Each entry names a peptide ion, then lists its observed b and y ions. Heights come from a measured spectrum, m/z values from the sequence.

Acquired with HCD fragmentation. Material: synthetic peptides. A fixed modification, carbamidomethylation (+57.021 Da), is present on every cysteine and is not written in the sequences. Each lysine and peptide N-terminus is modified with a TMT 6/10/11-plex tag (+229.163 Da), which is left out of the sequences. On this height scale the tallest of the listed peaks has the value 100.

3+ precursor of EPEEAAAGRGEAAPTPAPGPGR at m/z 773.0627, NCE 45
165.100 , 2 y3++;
175.119 , 36 y1;
232.140 , 2 y2;
242.137 , 4 y5++;
326.182 , 34 y7++;
329.193 , 16 y3;
359.213 , 100 b1;
386.215 , 11 y4;
456.266 , 5 b2;
483.267 , 63 y5;
554.305 , 8 y6;
570.796 , 6 b9++;
585.308 , 27 b3;
651.357 , 55 y7;
663.828 , 11 b11++;
695.863 , 3 y15++;
699.347 , 12 b12++;
714.351 , 50 b4;
731.381 , 4 y16++;
734.865 , 22 b13++;
752.405 , 7 y8;
766.900 , 2 y17++;
783.391 , 8 b14++;
785.388 , 40 b5;
802.419 , 15 y18++;
833.915 , 11 b15++;
849.458 , 51 y9;
856.425 , 36 b6;
866.940 , 6 y19++;
882.442 , 6 b16++;
917.960 , 4 b17++;
920.495 , 20 y10;
927.462 , 14 b7;
931.461 , 2 y20++;
979.988 , 30 y21++;
984.484 , 9 b8;
991.532 , 22 y11;
1072.035 , 4 b21++;
1120.575 , 7 y12;
1177.596 , 27 y13;
1468.723 , 2 b13

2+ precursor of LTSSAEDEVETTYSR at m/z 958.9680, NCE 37
175.119 , 61 y1;
262.151 , 12 y2;
343.254 , 100 b1;
425.214 , 14 y3;
444.302 , 44 b2;
526.262 , 16 y4;
531.334 , 28 b3;
618.366 , 32 b4;
627.310 , 60 y5;
689.403 , 33 b5;
756.352 , 16 y6;
818.446 , 33 b6;
855.421 , 37 y7;
933.473 , 79 b7;
984.463 , 80 y8;
1062.515 , 70 b8;
1099.490 , 22 y9;
1161.584 , 23 b9;
1228.533 , 11 y10;
1290.626 , 21 b10;
1299.570 , 15 y11;
1386.602 , 16 y12;
1391.674 , 4 b11;
1473.634 , 22 y13;
1492.722 , 2 b12;
1574.682 , 35 y14

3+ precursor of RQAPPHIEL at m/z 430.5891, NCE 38
132.102 , 6 y1;
193.639 , 2 b1++;
257.669 , 3 b2++;
293.187 , 34 b3++;
341.714 , 54 b4++;
386.271 , 2 b1;
390.240 , 100 b5++;
458.769 , 55 b6++;
515.311 , 1 b7++;
585.367 , 4 b3;
779.473 , 3 b5

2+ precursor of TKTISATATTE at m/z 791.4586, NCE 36
148.060 , 9 y1;
249.108 , 28 y2;
331.218 , 3 b1;
350.156 , 5 y3;
495.323 , 35 b5++;
530.842 , 48 b6++;
581.366 , 100 b7++;
616.884 , 70 b8++;
667.408 , 41 b9++;
688.476 , 5 b2;
717.932 , 4 b10++;
789.523 , 8 b3;
902.608 , 6 b4;
989.640 , 10 b5;
1060.677 , 8 b6;
1161.724 , 13 b7;
1232.761 , 8 b8